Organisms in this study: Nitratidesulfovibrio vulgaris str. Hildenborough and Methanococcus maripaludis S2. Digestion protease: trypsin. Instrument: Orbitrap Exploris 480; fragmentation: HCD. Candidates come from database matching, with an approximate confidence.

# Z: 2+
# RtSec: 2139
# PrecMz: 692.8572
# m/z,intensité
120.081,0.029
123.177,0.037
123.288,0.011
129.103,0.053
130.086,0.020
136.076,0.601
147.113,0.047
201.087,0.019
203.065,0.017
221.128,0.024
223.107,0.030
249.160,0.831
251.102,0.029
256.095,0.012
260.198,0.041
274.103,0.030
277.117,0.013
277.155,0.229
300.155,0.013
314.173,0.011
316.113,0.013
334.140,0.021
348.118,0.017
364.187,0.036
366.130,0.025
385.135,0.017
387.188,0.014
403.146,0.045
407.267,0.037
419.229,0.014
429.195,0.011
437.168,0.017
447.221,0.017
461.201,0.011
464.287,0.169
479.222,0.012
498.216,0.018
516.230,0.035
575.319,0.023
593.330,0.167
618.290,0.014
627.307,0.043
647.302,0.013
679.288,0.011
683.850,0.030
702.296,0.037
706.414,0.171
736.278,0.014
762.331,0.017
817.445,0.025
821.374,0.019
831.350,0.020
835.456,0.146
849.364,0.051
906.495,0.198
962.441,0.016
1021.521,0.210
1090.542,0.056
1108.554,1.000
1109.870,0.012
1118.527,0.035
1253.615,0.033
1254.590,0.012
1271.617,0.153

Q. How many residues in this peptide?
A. Number of residues: 12.

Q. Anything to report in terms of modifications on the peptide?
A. None to report.

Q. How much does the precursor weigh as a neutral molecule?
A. It comes to 1383.700 Da, via (m/z − 1.00728) × 2.

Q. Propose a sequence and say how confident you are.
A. LYSDAEIEGFLK (prob. 99%)

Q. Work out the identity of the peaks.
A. 120.081 = immonium F, 129.103 = y1-18, 130.086 = y1-17, 136.076 = immonium Y, 147.113 = y1, 201.087 = internal AE, 203.065 = internal SD, 223.107 = internal YS-28, 249.160 = a2, 251.102 = internal YS, 256.095 = internal SDA-18, 260.198 = y2, 274.103 = internal SDA, 277.155 = b2, 300.155 = internal IEG, 314.173 = internal AEI, 316.113 = internal DAE, 334.140 = internal EGF, 348.118 = internal YSD-18, 364.187 = b3, 366.130 = internal YSD, 403.146 = internal SDAE, 407.267 = y3, 429.195 = internal DAEI, 437.168 = internal YSDA, 447.221 = internal IEGF, 461.201 = b4-18, 464.287 = y4, 575.319 = y5-18, 593.330 = y5, 627.307 = y11-18(2+), 679.288 = b6, 683.850 = precursor-18(2+), 706.414 = y6, 817.445 = y7-18, 835.456 = y7, 906.495 = y8, 1021.521 = y9, 1090.542 = y10-18, 1108.554 = y10, 1253.615 = y11-18, 1254.590 = y11-17, 1271.617 = y11

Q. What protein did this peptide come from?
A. Proteasome subunit beta (psmB, Q6LZD4, Methanococcus maripaludis), residues 202 to 213.

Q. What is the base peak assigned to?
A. m/z 1108.554: y10, the last 10 residues (SDAEIEGFLK), charge 1+.

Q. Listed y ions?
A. y1, y2, y3, y4, y5, y6, y7, y8, y9, y10 and y11.

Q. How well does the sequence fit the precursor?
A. Theoretical m/z 692.8534; mass error +5.5 ppm.